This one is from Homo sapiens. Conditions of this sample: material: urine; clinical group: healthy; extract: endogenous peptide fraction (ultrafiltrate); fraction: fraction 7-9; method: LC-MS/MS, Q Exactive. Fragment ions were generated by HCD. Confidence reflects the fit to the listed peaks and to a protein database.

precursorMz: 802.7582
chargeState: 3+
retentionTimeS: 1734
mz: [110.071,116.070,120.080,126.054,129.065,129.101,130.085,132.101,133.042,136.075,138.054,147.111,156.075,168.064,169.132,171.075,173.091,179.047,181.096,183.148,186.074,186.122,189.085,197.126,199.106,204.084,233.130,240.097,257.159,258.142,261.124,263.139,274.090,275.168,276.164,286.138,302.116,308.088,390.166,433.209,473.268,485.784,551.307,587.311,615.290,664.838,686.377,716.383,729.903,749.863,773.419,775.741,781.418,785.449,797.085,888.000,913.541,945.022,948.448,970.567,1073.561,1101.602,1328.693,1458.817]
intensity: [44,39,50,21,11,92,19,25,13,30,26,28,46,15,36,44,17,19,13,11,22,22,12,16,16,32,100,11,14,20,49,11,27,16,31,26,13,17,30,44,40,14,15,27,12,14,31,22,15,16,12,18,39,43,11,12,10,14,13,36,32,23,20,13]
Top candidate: M[+15.9949]IEQNTKSPLFMGKVVNPTQK
Estimated confidence: 99%
Mods: oxidation on M1
Matched intensity: 54%
From protein: Alpha-1-antitrypsin (SERPINA1, P01009)
Species: Homo sapiens
Stretches of unproven order: M1-I2, T6-K7, P9-F11, P18-T19
Assignments:
y1 147.111
y2 275.168
y4 473.268
y5 587.311
y6 686.377
y7 785.449
y8 913.541
y9 970.567
y9^2+ 485.784
y10 1101.602
y10^2+ 551.307
y13 1458.817
y13^2+ 729.903
y14^2+ 773.419
y16^2+ 888.000
y17^2+ 945.022
y19^2+ 1073.561
b2 261.124
b3 390.166
b8 948.448
y1-H2O 129.101
y1-NH3 130.085
y2-H2O 257.159
y2-NH3 258.142
b2-CH4SO 197.126
a2 233.130
prec-CH4SO^3+ 781.418
prec-NH3^3+ 797.085
internal PT-H2O 181.096
internal GK 186.122
internal PT 199.106
imm(F) 120.080